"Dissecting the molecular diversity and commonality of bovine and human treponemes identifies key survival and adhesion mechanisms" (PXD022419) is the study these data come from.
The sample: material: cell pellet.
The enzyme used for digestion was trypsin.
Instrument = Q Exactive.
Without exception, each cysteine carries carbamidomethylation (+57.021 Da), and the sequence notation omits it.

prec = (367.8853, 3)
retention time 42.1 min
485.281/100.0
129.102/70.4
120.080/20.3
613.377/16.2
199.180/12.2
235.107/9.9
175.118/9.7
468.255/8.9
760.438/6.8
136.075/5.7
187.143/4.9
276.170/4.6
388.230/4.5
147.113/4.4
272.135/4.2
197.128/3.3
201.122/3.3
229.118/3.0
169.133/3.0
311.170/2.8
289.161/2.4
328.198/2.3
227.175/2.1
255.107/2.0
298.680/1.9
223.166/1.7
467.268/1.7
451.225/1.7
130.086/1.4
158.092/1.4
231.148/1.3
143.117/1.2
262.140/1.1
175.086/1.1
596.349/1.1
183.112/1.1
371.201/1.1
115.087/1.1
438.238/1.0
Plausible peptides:
#1 LLDFKPVNR, 0.99
Modified residues: none | Chemical formula: C51H84N14O13 | Monoisotopic mass: 1100.6342 Da | Explained intensity: 66%
Fragment annotation: 120.08 (imm F), 158.09 (y1-NH3+), 169.13 (internal PV-CO), 175.12 (y1+), 197.13 (internal PV), 199.18 (a2+), 201.12 (internal LD-CO), 227.18 (b2+), 229.12 (internal LD), 272.14 (y2-NH3+), 276.17 (internal FK), 289.16 (y2+), 298.68 (y5-NH3++), 311.17 (internal PVN), 371.20 (y3-NH3+), 388.23 (y3+), 438.24 (y7++), 467.27 (y4-H2O+), 468.26 (y4-NH3+), 485.28 (y4+), 596.35 (y5-NH3+), 613.38 (y5+), 760.44 (y6+)